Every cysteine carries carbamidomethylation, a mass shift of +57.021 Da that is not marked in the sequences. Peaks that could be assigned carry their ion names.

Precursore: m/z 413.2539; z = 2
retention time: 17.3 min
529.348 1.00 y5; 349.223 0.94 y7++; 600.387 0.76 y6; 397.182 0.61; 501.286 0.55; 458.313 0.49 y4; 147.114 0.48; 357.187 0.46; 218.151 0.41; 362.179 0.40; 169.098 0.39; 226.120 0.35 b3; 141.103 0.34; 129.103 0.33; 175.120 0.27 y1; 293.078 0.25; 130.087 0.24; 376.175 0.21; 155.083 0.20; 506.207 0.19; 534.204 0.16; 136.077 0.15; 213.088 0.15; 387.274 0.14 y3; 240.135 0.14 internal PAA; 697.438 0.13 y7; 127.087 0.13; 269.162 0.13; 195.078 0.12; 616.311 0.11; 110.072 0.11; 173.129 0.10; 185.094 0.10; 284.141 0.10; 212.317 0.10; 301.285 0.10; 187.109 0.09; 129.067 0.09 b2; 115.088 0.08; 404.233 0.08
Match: AGPAAAVLR
Match confidence: confident, 99%
Close rivals: n/a
PTMs: none | Monoisotopic mass: 824.4868 Da | Intensity explained: 38% | Neutral mass: 824.493 Da | Cleavage: one end was not made by the enzyme | Residues whose order the peaks leave open: A1-G2, V7-L8

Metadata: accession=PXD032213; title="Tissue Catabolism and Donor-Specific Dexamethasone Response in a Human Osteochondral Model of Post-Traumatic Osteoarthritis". Organism of origin: Homo sapiens. Sample conditions: material: explant culture medium; clinical group: normal (Collins grade 0-1); treatment: mechanical injury + TNF-alpha/IL-6/sIL-6R; dose: 60% strain impact; 25 ng/mL TNF-alpha + 50 ng/mL IL-6 + 250 ng/mL sIL-6R; time: pooled medium days 3-21; medium: low-glucose phenol red-free DMEM. Digestion enzyme: trypsin. Setup: Q Exactive HF-X, HCD.